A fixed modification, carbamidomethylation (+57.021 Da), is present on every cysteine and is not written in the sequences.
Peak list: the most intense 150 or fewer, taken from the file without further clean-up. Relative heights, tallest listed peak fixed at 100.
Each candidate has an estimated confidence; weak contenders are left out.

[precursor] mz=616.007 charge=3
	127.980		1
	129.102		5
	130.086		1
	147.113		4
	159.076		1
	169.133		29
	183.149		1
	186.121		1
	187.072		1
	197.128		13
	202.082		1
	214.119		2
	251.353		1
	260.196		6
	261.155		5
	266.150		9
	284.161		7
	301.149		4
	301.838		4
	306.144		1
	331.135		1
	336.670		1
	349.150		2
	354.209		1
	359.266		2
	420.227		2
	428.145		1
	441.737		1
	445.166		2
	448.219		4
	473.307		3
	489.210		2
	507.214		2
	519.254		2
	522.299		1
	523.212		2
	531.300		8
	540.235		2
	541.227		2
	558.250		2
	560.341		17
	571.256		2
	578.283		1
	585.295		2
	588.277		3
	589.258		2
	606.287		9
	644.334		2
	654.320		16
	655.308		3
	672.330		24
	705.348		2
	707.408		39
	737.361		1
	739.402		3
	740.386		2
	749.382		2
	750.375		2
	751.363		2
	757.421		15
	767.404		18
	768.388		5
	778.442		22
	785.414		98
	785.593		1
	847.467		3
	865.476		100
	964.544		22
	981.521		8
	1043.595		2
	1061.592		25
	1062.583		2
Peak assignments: 129.102: y1-18, 130.086: y1-17, 147.113: y1, 159.076: int SA, 169.133: int PV-28, 187.072: int GE, 197.128: int PV, 202.082: int SN, 214.119: int VN, 260.196: y2, 266.150: int PVS-18, 284.161: int PVS, 301.149: int SNV, 306.144: int SAF, 336.670: b7^2, 349.150: int FSN, 354.209: y6^2, 359.266: y3, 441.737: b9^2, 448.219: int FSNV, 473.307: y4, 522.299: y10-18^2, 531.300: y10^2, 560.341: y5, 585.295: b6, 644.334: a7, 654.320: b7-18, 655.308: b7-17, 672.330: b7, 707.408: y6, 757.421: a8, 767.404: b8-18, 768.388: b8-17, 778.442: y7, 785.414: b8, 847.467: y8-18, 865.476: y8, 964.544: y9, 981.521: b10, 1043.595: y10-18, 1061.592: y10
Likeliest peptide: KVNGEGSLPVSAFSNVLK, probability 99%
Modified residues: none
Calculated mass: 1844.9996 Da
Share of listed intensity explained: 89%
Bond coverage: 12 of 17
Protein: Coatomer subunit gamma (SMACR_05435, A0A8S8ZPL8)
Protein's organism: Sordaria macrospora
Measured neutral mass: 1844.999 Da
Residues whose order the peaks leave open: K1-G6

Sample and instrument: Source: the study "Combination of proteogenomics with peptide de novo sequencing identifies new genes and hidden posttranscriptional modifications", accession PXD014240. Sample source (organism): Sordaria macrospora. Experimental condition: strain: R19027 (wild type); genotype: wild type; genome: PRJNA391581; material: mycelium; time: 7 days; medium: BMM liquid medium; method: trypsin digestion, pH 8. Digestion: trypsin.